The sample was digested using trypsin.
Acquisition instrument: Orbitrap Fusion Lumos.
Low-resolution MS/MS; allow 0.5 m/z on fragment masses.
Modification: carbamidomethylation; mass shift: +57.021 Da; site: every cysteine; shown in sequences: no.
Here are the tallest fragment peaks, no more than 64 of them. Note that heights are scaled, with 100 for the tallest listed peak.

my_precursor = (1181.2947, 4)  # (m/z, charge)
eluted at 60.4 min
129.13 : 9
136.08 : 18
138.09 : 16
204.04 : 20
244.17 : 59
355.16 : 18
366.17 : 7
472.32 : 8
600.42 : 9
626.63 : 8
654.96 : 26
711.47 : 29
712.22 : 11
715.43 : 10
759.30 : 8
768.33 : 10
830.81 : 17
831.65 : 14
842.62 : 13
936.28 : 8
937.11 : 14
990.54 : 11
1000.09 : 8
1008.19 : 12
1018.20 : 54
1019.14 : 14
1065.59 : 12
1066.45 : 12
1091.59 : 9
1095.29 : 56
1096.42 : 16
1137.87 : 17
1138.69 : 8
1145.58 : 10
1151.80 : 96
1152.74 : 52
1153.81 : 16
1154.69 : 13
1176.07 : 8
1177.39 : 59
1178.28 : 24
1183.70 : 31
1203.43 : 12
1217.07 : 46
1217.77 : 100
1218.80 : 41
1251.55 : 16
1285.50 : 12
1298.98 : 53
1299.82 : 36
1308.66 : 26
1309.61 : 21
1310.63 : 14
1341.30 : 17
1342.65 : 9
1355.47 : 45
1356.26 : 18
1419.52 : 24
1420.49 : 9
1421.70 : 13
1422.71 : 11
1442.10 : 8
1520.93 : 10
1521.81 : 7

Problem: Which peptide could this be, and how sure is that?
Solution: TNTFRPTMPEEVTRPNYPGIMYLQSDFDLGCTCDDKVEPK - 0.98

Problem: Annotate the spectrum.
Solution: 129.13 = y1-H2O+; 136.08 = immonium Y; 244.17 = y2+; 472.32 = y4+; 600.42 = y5+; 626.63 = y10++; 654.96 = y11++; 711.47 = y12++; 715.43 = y6+; 768.33 = b20+++; 842.62 = y14++; 990.54 = y8+; 1018.20 = b17++; 1066.45 = b18++; 1091.59 = y9+; 1095.29 = b19++; 1145.58 = y19++; 1151.80 = b20++; 1183.70 = y30+++; 1217.07 = b21++; 1251.55 = y10+; 1298.98 = b22++; 1308.66 = y11+; 1309.61 = y11+ isotope; 1355.47 = b23++; 1419.52 = b24++; 1421.70 = y12+; 1422.71 = y12+ isotope

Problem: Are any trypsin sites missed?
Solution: 1: after K36.

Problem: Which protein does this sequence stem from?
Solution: Autotaxin (ENPP2, Q13822), residues 537 to 576.

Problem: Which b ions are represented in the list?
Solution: b17, b18, b19, b20, b21, b22, b23 and b24.